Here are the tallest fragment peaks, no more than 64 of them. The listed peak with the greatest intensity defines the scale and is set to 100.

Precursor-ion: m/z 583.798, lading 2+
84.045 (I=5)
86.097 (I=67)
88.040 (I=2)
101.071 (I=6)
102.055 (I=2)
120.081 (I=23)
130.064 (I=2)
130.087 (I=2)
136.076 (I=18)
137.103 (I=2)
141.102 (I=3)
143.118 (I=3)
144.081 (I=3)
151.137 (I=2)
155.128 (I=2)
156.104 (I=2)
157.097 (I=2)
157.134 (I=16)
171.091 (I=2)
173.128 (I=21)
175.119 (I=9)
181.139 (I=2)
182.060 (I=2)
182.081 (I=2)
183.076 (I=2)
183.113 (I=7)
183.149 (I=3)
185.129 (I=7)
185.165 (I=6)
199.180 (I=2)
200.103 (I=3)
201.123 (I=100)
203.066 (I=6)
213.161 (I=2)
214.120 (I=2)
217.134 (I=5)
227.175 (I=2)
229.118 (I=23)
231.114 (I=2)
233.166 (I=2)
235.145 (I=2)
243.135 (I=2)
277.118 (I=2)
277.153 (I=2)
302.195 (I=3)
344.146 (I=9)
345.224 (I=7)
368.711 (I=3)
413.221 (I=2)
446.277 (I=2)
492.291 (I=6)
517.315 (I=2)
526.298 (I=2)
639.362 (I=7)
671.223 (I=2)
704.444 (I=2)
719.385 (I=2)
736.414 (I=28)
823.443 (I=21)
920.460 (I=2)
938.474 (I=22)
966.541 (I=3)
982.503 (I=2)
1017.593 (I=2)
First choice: DLDSPFFGIR, 99%
Formula: C54H79N13O16; Explained intensity: 67%; Observed mass: 1165.581 Da; Order taken from the database: D1-L2, G8-I9
Identified fragments:
- 201.123: a2
- 86.097: immonium L/I
- 736.414: y6
- 120.081: immonium F
- 229.118: b2
- 938.474: y8
- 823.443: y7
- 175.119: y1
- 344.146: b3
- 345.224: y3
- 639.362: y5
- 492.291: y4
- 203.066: DS internal
- 368.711: y6^2
- 88.040: a1
- 719.385: y6-NH3
- 920.460: y8-H2O

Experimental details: The material is from Homo sapiens. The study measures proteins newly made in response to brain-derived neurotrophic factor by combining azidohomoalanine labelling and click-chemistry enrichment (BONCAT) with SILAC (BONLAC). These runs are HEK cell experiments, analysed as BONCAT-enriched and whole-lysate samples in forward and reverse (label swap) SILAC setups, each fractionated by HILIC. The sample: material: cultured cells; fraction: HILIC fraction 5. Digestion protease: trypsin. Fragmentation type: HCD.